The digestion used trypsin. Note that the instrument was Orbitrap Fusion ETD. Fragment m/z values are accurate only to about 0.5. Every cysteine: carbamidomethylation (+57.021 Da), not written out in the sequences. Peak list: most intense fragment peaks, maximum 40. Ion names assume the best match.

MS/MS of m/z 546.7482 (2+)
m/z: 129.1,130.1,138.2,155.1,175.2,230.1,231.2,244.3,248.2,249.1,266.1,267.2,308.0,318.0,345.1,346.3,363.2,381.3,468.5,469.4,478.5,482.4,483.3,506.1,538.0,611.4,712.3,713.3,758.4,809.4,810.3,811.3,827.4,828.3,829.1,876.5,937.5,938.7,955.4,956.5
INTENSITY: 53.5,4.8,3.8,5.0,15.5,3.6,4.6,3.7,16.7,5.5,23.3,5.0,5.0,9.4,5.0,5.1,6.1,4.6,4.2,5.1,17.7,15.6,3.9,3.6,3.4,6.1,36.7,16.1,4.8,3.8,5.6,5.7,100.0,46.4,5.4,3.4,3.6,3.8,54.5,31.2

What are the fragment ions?
175.2 y1+ | 248.2 b2-H2O+ | 266.1 b2+ | 318.0 y2-NH3+ | 363.2 b3-H2O+ | 381.3 b3+ | 478.5 y7++ | 482.4 y3+ or b4+ | 538.0 prec-H2O++ | 712.3 y5+ | 713.3 y5+ M+1 | 758.4 b6+ | 809.4 y6-H2O+ | 810.3 y6-NH3+ | 827.4 y6+ | 828.3 y6+ M+1 | 937.5 y7-H2O+ | 955.4 y7+ | 956.5 y7+ M+1

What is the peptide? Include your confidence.
HKDTEFCR (prob. 0.99)

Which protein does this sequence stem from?
BadF-type ATPase (BB050_03001, A0A1G5HCK7, Flavobacterium anhuiense), residues 206 to 213.

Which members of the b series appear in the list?
b2, b3 and b6.

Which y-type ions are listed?
y1, y5, y6 and y7.